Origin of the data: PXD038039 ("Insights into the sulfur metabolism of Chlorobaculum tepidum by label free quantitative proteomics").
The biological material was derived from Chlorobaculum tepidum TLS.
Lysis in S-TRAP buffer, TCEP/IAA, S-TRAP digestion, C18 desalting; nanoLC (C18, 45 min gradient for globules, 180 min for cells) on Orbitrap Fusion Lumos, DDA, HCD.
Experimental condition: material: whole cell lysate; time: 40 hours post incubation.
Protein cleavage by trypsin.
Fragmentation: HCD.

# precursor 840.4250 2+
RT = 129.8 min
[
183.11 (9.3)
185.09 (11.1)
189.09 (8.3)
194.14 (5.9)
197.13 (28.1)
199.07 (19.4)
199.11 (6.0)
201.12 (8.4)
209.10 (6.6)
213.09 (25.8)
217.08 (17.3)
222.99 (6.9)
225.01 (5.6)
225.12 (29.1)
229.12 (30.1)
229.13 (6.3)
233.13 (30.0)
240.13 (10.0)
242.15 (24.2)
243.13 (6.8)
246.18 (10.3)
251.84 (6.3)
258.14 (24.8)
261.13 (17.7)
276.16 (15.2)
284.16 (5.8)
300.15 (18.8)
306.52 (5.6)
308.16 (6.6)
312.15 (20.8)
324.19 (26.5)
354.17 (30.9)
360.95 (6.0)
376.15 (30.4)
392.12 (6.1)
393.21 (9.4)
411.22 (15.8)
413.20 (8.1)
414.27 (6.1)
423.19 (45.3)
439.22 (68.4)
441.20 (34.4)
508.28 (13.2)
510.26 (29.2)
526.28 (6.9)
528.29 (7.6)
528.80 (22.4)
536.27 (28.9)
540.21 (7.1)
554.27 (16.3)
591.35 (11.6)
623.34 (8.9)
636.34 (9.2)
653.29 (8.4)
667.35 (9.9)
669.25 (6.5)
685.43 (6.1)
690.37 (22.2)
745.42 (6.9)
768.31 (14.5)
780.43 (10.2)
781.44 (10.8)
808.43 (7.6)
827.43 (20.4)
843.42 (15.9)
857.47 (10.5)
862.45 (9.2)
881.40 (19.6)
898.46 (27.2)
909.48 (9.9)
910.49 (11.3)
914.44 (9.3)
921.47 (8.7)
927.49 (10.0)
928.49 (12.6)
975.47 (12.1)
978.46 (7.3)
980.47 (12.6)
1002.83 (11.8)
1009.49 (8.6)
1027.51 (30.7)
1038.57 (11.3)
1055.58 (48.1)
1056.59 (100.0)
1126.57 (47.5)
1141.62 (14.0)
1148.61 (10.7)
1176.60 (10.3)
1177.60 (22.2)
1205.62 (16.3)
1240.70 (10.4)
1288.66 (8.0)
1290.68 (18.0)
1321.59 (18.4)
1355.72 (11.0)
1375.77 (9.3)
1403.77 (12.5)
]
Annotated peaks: 246.18 y2; 690.37 y6; 827.43 y7; 898.46 y8; 1027.51 y9; 1126.57 y10; 225.12 b2; 354.17 b3; 441.20 b4; 1321.59 b12; 1009.49 y9-H2O; 423.19 b4-H2O; 536.27 b5-H2O; 197.13 a2; 413.20 a4; 300.15 internal-VEA
Assignment: [Gln->pyro-Glu]-QIESIVEAHSDELVK
Match confidence: almost certain
Runners-up: none in contention
Formula: C73H118N18O27 | Calculated mass: 1678.8414 Da | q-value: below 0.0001 | Protein's organism: Chlorobaculum tepidum | Precursor neutral mass: 1678.835 Da
Probably mixed in: M[Oxidation]IDVGGGIGDISAAM[Oxidation]LK [z=2] - 261.13 b2; 376.15 b3; 636.34 y6; 921.47 y9; 1205.62 y13